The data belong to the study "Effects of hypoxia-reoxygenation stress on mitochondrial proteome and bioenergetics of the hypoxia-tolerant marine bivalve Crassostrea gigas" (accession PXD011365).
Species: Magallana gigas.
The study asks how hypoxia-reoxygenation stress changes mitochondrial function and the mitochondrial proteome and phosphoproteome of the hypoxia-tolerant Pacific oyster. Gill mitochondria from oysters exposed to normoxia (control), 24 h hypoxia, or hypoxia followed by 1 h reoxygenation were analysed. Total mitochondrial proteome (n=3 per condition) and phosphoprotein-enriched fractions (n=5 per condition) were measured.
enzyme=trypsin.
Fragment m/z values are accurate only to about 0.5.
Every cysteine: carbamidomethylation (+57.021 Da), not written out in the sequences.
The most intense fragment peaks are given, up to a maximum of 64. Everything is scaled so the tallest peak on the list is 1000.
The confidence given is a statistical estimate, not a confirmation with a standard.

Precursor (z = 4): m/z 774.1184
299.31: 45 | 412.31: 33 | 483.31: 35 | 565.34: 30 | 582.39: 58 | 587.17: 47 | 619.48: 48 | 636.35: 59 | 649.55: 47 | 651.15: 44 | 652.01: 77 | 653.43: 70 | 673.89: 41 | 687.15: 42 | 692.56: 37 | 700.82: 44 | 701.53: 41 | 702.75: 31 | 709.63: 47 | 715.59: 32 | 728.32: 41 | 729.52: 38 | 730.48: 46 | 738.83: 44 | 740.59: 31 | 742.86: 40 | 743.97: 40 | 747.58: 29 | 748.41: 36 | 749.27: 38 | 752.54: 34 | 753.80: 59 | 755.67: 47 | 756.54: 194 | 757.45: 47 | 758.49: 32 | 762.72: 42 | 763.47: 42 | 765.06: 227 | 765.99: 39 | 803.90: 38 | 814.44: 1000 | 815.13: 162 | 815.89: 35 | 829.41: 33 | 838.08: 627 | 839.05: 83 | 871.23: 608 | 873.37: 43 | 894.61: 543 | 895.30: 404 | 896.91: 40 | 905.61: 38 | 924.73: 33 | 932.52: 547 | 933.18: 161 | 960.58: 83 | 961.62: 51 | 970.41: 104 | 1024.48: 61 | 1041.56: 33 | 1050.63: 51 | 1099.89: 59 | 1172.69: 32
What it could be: {"NALLAVAPPGMHQVQTM[Oxidation]ACGACSIEHGQK picked at isotope +1": "70%", "NALLAVAPPGMHQ[Deamidated]VQTM[Oxidation]ACGACSIEHGQK": "15%", "other": "15%"}
Either deamidation, or the instrument picked a heavier isotope.
Taxon: Magallana gigas | Neutral mass: 3092.444 Da (M+1 peak)
Peak labels (top candidate):
838.08 y23^3+
932.52 y26^3+
894.61 y25^3+
815.13 b16^2+
960.58 y17^2+
653.43 b7
636.35 b7-17
582.39 b6
299.31 b3
896.91 y16^2+
483.31 b5
412.31 b4
1172.69 b12